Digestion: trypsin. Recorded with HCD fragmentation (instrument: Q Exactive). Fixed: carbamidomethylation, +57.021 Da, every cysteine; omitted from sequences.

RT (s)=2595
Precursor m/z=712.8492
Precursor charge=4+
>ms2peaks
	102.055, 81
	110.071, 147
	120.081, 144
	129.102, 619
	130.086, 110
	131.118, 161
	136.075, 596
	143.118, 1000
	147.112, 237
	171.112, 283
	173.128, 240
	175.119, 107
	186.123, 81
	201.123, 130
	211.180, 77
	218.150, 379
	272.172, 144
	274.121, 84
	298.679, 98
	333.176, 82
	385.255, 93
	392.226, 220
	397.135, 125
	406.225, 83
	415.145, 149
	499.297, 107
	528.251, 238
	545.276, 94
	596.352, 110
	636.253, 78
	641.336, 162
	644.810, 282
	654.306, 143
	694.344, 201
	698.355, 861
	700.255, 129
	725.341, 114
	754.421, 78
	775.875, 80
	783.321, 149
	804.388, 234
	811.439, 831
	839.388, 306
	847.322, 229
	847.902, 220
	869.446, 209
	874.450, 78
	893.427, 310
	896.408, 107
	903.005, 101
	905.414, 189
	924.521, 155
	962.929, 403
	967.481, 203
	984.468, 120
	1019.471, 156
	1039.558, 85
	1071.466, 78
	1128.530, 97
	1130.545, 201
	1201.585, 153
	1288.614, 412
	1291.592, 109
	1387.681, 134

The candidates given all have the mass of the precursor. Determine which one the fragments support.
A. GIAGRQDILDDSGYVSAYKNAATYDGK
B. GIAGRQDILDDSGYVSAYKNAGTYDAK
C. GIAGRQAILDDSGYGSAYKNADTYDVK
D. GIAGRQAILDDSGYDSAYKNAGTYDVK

Choose B, GIAGRQDILDDSGYVSAYKNAGTYDAK.

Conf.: 99%
Marked peaks: 129.102 [y1-H2O], 130.086 [y1-NH3], 136.075 [Y immonium], 143.118 [a2], 147.112 [y1], 171.112 [b2], 201.123 [y2-NH3], 218.150 [y2], 333.176 [y3], 406.225 [b8++], 644.810 [y12++], 654.306 [y6], 694.344 [y13++], 698.355 [b7], 725.341 [y7], 775.875 [y14++], 804.388 [y15++], 811.439 [b8], 839.388 [y8], 847.902 [y16++], 893.427 [y25+++], 896.408 [y17-H2O++], 905.414 [y17++], 924.521 [b9], 962.929 [y18++], 967.481 [y9], 1019.471 [y19++], 1039.558 [b10], 1130.545 [y10], 1201.585 [y11], 1288.614 [y12], 1387.681 [y13]